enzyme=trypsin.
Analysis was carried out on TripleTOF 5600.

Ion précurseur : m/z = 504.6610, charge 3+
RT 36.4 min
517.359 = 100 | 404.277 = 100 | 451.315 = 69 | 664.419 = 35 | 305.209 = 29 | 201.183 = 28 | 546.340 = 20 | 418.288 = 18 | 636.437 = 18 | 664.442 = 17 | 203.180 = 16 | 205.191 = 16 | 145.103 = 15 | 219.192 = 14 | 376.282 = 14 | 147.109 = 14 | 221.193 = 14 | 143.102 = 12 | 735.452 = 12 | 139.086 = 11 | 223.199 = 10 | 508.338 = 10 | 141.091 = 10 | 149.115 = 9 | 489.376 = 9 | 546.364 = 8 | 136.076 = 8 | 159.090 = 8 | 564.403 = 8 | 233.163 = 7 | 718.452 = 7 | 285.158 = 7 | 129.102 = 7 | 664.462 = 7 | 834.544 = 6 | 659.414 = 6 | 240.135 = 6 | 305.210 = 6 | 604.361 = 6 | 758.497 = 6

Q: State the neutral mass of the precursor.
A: Applying (m/z − 1.00728) × 3 yields 1510.961 Da.

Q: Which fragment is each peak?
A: [(451.315, "y(1) +K[iTRAQ8plex]"), (564.403, "y(2) +L"), (735.452, "y(4) +GN"), (404.277, "b(1) +[iTRAQ8plex]-V"), (517.359, "b(2) +L"), (664.442, "b(3) +F"), (834.544, "b(5) +LG"), (718.452, "y(4)-NH3"), (546.340, "y(7)-NH3 2+"), (376.282, "a(1)"), (489.376, "a(2)"), (636.437, "a(3)"), (305.210, "cleaved tag")]

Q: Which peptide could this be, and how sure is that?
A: [iTRAQ8plex]-VLFLGNLK[iTRAQ8plex] (confidence 0.99)

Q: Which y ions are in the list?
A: y1, y2 and y4.

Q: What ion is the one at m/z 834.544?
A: The m/z 834.544 peak is b(5), meaning the first 5 residues (VLFLG), charge 1+.

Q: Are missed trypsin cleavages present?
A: None.

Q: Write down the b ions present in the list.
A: b1, b2, b3 and b5.